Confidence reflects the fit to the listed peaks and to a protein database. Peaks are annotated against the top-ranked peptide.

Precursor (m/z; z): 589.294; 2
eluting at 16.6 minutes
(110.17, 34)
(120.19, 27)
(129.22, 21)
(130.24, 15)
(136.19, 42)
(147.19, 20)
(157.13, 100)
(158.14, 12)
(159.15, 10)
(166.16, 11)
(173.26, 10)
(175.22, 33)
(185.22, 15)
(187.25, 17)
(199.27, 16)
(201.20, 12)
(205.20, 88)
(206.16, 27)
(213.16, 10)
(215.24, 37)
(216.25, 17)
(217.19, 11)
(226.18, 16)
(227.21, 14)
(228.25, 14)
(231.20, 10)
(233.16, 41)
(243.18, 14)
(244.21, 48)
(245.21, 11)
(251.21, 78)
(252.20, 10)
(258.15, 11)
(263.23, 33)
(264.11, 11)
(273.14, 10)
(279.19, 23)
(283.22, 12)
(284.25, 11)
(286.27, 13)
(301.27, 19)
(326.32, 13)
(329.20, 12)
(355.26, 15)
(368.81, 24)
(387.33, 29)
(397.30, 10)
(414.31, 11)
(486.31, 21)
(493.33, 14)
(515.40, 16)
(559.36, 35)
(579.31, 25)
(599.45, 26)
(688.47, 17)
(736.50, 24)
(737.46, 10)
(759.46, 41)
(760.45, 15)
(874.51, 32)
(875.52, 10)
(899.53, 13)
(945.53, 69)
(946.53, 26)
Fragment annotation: 110.17 (imm H), 120.19 (imm F), 129.22 (y1-H2O+), 136.19 (imm Y), 147.19 (y1+), 226.18 (y2-H2O+), 244.21 (y2+), 251.21 (a2+), 279.19 (b2+), 355.26 (y3-NH3+), 368.81 (y6++), 414.31 (a3+), 486.31 (y4+), 579.31 (b4+), 599.45 (y5+), 736.50 (y6+), 737.46 (y6+ isotope), 899.53 (y7+)
Ranked matches: {"MFYHLNQPK": "confident, 99%"}
Modifications: none | Molecular formula: C55H80N14O13S | Intensity explained: 32% | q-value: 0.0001 | Source protein: Pentatricopeptide repeat-containing protein 2, mitochondrial (LOC552071, A0A7M7GLW3) | Organism: Apis mellifera | Neutral mass: 1176.573 Da | Order not fixed by the main ion series: M1-F2, N6-Q7

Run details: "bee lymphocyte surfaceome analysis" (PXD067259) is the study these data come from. Sample origin: Apis mellifera. Sample details: material: hemocytes; extract: cell-surface tryptic shaving peptides. Digestion enzyme: trypsin. MS/MS on Orbitrap Exploris 240, fragmentation by HCD. Expect fragment mass errors of up to 0.5 m/z.